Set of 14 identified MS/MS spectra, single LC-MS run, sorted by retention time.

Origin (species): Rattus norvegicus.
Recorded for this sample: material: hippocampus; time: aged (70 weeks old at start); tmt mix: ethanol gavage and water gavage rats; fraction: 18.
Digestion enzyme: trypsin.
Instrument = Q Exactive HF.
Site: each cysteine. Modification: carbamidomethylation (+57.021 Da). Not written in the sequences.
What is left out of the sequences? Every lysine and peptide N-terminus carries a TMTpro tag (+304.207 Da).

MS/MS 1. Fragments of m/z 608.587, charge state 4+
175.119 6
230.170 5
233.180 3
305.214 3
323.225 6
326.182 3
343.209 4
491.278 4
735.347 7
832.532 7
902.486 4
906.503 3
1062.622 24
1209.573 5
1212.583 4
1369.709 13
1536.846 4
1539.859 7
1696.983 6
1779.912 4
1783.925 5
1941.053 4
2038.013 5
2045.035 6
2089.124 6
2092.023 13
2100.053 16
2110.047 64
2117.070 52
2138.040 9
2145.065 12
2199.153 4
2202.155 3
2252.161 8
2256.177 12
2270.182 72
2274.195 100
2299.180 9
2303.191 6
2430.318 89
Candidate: ADEDKSDTEGKPAR 0.90
Cleavages seen: 7 of 13
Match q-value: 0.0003
Observed mass: 2430.319 Da
Peak labels:
- 175.119: y1
- 305.214: cleaved tag
- 326.182: y3-17
- 343.209: y3
- 491.278: b2
- 735.347: b4
- 832.532: y5
- 906.503: y11^2
- 1062.622: y7
- 1369.709: b7
- 1696.983: y10
- 1941.053: y12
- 2089.124: b11

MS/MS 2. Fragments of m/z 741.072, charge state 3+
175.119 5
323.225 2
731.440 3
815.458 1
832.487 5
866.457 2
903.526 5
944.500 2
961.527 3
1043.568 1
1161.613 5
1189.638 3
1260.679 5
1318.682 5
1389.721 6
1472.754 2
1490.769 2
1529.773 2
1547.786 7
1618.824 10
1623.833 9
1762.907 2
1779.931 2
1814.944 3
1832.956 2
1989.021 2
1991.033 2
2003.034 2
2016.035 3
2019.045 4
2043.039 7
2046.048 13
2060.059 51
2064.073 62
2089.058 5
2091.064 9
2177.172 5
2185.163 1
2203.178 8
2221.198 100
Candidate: HRPHEVEEATGALTLTR 0.99
Cleavages seen: 14 of 16
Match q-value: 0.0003
Observed mass: 2220.194 Da
Peak labels:
- 175.119: y1
- 731.440: y7
- 815.458: b4-17
- 832.487: b4
- 866.457: b13^2
- 903.526: y9
- 944.500: b5-17
- 961.527: b5
- 1043.568: b6-17
- 1161.613: y11
- 1189.638: b7
- 1260.679: y12
- 1318.682: b8
- 1389.721: b9
- 1472.754: b10-18
- 1490.769: b10
- 1529.773: b11-18
- 1547.786: b11
- 1618.824: b12
- 1623.833: y15
- 1762.907: y16-17
- 1779.931: y16
- 1814.944: b14-18
- 1832.956: b14
- 2221.198: parent

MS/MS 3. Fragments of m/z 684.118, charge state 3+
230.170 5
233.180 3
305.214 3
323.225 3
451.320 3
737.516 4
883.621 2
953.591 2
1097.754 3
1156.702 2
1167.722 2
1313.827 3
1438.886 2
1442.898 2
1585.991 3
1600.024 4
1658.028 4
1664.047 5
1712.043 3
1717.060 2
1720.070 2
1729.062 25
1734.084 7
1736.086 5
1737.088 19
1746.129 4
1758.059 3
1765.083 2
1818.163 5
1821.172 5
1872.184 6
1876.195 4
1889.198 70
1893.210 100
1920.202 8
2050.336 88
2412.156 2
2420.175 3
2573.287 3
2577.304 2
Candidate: KSETLKK 0.90
Cleavages seen: 4 of 6
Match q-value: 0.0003
Observed mass: 2049.332 Da
Peak labels:
- 305.214: cleaved tag
- 451.320: y1
- 737.516: b1
- 883.621: y2
- 953.591: b3
- 1097.754: y4
- 1167.722: b5
- 1313.827: y6
- 1600.024: b6
- 2050.336: parent

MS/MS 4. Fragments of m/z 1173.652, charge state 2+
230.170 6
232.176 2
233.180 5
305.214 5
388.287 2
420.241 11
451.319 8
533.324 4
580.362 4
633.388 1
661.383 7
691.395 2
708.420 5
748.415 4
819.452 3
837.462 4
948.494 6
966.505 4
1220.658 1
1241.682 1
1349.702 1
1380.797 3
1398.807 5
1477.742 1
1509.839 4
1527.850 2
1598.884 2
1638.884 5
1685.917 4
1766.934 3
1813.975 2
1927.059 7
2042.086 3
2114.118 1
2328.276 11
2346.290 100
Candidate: DLQSAEKEEQEK 0.99
Cleavages seen: 11 of 11
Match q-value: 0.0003
Observed mass: 2345.289 Da
Peak labels:
- 305.214: cleaved tag
- 420.241: b1
- 451.319: y1
- 533.324: b2
- 580.362: y2
- 633.388: a3
- 661.383: b3
- 691.395: y3-17
- 708.420: y3
- 748.415: b4
- 819.452: b5
- 837.462: y4
- 948.494: b6
- 966.505: y5
- 1380.797: b7
- 1398.807: y6
- 1509.839: b8
- 1527.850: y7
- 1598.884: y8
- 1638.884: b9
- 1685.917: y9
- 1766.934: b10
- 1813.975: y10
- 1927.059: y11
- 2346.290: parent

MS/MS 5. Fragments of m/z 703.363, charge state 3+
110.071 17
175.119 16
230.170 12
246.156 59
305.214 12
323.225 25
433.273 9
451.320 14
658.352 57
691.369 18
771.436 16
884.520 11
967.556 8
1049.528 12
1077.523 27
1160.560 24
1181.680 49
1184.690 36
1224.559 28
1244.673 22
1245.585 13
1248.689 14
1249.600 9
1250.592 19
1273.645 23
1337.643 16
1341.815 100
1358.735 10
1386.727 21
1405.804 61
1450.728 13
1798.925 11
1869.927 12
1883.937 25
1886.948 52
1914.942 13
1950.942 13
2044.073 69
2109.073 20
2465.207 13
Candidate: RDDNSGQM[Oxidation]LLPLSDAR 0.90
Cleavages seen: 7 of 15
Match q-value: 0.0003
Observed mass: 2107.067 Da
Peak labels:
- 175.119: y1
- 246.156: y2
- 305.214: cleaved tag
- 658.352: y6
- 691.369: b3
- 771.436: y7
- 884.520: y8
- 967.556: y9-64
- 1049.528: a7
- 1077.523: b7
- 1160.560: b8-64
- 1224.559: b8
- 1273.645: b9-64
- 1337.643: b9
- 1386.727: b10-64
- 1450.728: b10
- 1798.925: b14-64

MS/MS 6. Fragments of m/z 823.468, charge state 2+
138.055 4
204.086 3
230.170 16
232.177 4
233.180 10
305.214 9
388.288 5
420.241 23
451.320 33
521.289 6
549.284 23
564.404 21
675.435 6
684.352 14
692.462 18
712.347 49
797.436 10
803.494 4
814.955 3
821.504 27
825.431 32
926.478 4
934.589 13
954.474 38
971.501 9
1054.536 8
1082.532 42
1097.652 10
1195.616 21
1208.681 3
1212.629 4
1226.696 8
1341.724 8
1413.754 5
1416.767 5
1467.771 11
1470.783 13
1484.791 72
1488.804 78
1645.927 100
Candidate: DEYIEQLK 0.99
Cleavages seen: 7 of 7
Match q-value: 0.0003
Observed mass: 1644.921 Da
Peak labels:
- 305.214: cleaved tag
- 420.241: b1
- 451.320: y1
- 521.289: a2
- 549.284: b2
- 564.404: y2
- 675.435: y3-17
- 684.352: a3
- 692.462: y3
- 712.347: b3
- 797.436: a4
- 803.494: y4-18
- 814.955: parent-17^2
- 821.504: y4
- 825.431: b4
- 926.478: a5
- 934.589: y5
- 954.474: b5
- 1054.536: a6
- 1082.532: b6
- 1097.652: y6
- 1195.616: b7
- 1208.681: y7-18
- 1226.696: y7
- 1645.927: parent

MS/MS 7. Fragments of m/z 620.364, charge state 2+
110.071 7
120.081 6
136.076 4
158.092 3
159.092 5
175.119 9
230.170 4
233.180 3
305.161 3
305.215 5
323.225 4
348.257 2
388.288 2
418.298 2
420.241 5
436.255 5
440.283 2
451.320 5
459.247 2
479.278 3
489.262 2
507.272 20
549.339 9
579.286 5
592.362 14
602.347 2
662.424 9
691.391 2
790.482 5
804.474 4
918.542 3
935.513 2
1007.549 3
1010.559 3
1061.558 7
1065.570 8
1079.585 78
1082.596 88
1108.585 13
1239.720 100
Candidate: MLIQQFR 0.90
Cleavages seen: 6 of 6
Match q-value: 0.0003
Observed mass: 1238.713 Da
Peak labels:
- 120.081: immonium F
- 158.092: y1-17
- 175.119: y1
- 305.161: y2-17
- 305.215: cleaved tag
- 436.255: b1
- 549.339: b2
- 662.424: b3
- 691.391: y5
- 790.482: b4
- 804.474: y6
- 918.542: b5
- 1239.720: parent

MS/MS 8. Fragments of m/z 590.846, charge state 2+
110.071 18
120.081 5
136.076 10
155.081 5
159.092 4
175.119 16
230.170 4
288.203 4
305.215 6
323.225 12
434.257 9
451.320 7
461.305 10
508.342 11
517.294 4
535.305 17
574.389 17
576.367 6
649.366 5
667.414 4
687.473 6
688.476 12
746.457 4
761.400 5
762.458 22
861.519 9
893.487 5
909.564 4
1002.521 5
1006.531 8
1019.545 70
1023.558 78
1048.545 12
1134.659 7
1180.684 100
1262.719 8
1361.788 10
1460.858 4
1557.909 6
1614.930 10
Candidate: ATVWMLR 0.90
Cleavages seen: 3 of 6
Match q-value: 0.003
Observed mass: 1179.677 Da
Peak labels:
- 159.092: immonium W
- 175.119: y1
- 288.203: y2
- 305.215: cleaved tag
- 576.367: b3
- 893.487: b5
- 1180.684: parent

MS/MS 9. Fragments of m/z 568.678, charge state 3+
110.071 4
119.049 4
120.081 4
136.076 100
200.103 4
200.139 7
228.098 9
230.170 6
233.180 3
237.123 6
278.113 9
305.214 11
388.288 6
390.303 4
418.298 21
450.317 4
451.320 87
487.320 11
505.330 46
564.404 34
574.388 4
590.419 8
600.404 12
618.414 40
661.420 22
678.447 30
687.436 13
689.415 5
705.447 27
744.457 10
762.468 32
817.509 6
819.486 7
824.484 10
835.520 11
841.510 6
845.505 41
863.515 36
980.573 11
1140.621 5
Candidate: LSISGTYNLK 0.99
Cleavages seen: 9 of 9
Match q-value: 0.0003
Observed mass: 1703.012 Da
Peak labels:
- 136.076: immonium Y
- 278.113: internal YN
- 305.214: cleaved tag
- 390.303: a1
- 418.298: b1
- 451.320: y1
- 487.320: b2-18
- 505.330: b2
- 564.404: y2
- 590.419: a3
- 600.404: b3-18
- 618.414: b3
- 661.420: y3-17
- 678.447: y3
- 687.436: b4-18
- 705.447: b4
- 744.457: b5-18
- 762.468: b5
- 824.484: y4-17
- 835.520: a6
- 841.510: y4
- 845.505: b6-18
- 863.515: b6
- 1140.621: b8

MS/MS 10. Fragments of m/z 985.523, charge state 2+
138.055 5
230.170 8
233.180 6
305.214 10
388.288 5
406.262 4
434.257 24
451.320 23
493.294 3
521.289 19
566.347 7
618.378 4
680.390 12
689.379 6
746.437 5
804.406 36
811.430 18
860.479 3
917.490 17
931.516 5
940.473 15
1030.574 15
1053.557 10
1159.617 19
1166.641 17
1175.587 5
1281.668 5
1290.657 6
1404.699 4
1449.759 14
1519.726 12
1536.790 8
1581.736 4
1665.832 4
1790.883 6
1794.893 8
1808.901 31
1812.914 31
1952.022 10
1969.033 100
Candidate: ESPADLLEMNDK 0.99
Cleavages seen: 10 of 11
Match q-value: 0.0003
Observed mass: 1969.031 Da
Peak labels:
- 305.214: cleaved tag
- 406.262: a1
- 434.257: b1
- 451.320: y1
- 493.294: a2
- 521.289: b2
- 566.347: y2
- 680.390: y3
- 689.379: b4
- 804.406: b5
- 811.430: y4
- 917.490: b6
- 940.473: y5
- 1030.574: b7
- 1053.557: y6
- 1159.617: b8
- 1166.641: y7
- 1281.668: y8
- 1290.657: b9
- 1404.699: b10
- 1449.759: y10
- 1519.726: b11
- 1536.790: y11

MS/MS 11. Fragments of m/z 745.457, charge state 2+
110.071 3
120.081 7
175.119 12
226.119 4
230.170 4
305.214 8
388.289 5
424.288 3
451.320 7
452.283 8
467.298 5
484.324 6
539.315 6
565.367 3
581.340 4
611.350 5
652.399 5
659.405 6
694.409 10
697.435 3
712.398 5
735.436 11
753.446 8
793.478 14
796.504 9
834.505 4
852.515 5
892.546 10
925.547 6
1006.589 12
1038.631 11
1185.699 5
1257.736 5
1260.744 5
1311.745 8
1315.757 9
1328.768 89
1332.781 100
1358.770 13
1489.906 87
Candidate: FLEVVNPLVR 0.99
Cleavages seen: 7 of 9
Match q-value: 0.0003
Observed mass: 1488.899 Da
Peak labels:
- 120.081: immonium F
- 175.119: y1
- 305.214: cleaved tag
- 424.288: a1
- 452.283: b1
- 467.298: y4-17
- 484.324: y4
- 565.367: b2
- 581.340: y5-17
- 694.409: b3
- 697.435: y6
- 793.478: b4
- 796.504: y7
- 892.546: b5
- 925.547: y8
- 1006.589: b6
- 1038.631: y9
- 1489.906: parent

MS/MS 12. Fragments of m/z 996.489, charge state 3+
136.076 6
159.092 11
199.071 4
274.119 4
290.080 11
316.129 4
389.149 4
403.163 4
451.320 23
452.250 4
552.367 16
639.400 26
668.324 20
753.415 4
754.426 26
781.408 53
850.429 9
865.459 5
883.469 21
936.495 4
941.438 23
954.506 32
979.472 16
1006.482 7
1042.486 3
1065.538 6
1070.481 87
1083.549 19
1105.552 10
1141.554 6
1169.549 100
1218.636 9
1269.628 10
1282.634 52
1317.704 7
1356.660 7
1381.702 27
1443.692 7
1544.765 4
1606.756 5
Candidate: M[Oxidation]SEICEVLVYSSWEAEDSTK 0.99
Cleavages seen: 18 of 19
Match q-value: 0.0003
Observed mass: 2986.445 Da
Peak labels:
- 136.076: immonium Y
- 159.092: immonium W
- 274.119: internal SW
- 290.080: internal CE
- 316.129: internal WE
- 389.149: internal CEV
- 403.163: internal EIC
- 451.320: y1
- 452.250: b1
- 552.367: y2
- 639.400: y3
- 668.324: b3
- 753.415: a4
- 754.426: y4
- 781.408: b4
- 865.459: y5-18
- 883.469: y5
- 936.495: y6-18
- 941.438: b5
- 954.506: y6
- 1006.482: b6-64
- 1042.486: a6
- 1065.538: y7-18
- 1070.481: b6
- 1083.549: y7
- 1105.552: b7-64
- 1141.554: a7
- 1169.549: b7
- 1218.636: b8-64
- 1269.628: y8
- 1282.634: b8
- 1317.704: b9-64
- 1356.660: y9
- 1381.702: b9
- 1443.692: y10
- 1544.765: b10
- 1606.756: y11

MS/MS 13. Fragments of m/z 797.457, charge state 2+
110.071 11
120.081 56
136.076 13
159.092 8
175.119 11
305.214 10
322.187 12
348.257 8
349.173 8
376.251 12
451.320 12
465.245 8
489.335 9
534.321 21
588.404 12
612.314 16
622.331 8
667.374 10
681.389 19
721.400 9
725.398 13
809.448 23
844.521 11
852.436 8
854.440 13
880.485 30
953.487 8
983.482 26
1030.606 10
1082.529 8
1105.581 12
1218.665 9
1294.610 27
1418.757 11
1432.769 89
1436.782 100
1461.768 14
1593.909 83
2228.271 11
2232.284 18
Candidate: ALVQQWLEFR 0.99
Cleavages seen: 7 of 9
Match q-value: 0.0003
Observed mass: 1592.899 Da
Peak labels:
- 120.081: immonium F
- 159.092: immonium W
- 175.119: y1
- 305.214: cleaved tag
- 322.187: y2
- 348.257: a1
- 376.251: b1
- 489.335: b2
- 588.404: b3
- 844.521: b5
- 1030.606: b6
- 1105.581: y8
- 1218.665: y9
- 1593.909: parent
Likely also present: CFIEEIPDETMVIGNYR (3+, m/z 797.39): b2 612.314, y5 622.331, y6 721.400, b3 725.398, y7 852.436, b4 854.440, y8 953.487, b5 983.482, y9 1082.529, y11 1294.610

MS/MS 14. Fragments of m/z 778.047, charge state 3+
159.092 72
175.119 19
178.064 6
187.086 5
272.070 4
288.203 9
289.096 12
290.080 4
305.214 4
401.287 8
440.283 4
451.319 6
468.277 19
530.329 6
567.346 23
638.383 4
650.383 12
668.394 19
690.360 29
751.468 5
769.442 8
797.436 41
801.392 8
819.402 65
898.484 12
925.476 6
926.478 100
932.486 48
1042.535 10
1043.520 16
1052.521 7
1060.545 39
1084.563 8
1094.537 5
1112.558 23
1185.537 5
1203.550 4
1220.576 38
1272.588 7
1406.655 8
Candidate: YVTEEWCQIECELLR 0.99
Cleavages seen: 14 of 14
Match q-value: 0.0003
Observed mass: 2331.119 Da
Peak labels:
- 159.092: immonium W
- 175.119: y1
- 272.070: internal EC-18
- 288.203: y2
- 289.096: internal CQ
- 290.080: internal EC
- 305.214: cleaved tag
- 401.287: y3
- 440.283: a1
- 468.277: b1
- 530.329: y4
- 567.346: b2
- 650.383: b3-18
- 668.394: b3
- 690.360: y5
- 769.442: a4
- 797.436: b4
- 801.392: y6-18
- 819.402: y6
- 898.484: a5
- 926.478: b5
- 932.486: y7
- 1042.535: y8-18
- 1043.520: y8-17
- 1060.545: y8
- 1084.563: a6
- 1094.537: b6-18
- 1112.558: b6
- 1203.550: y9-17
- 1220.576: y9
- 1272.588: b7
- 1406.655: y10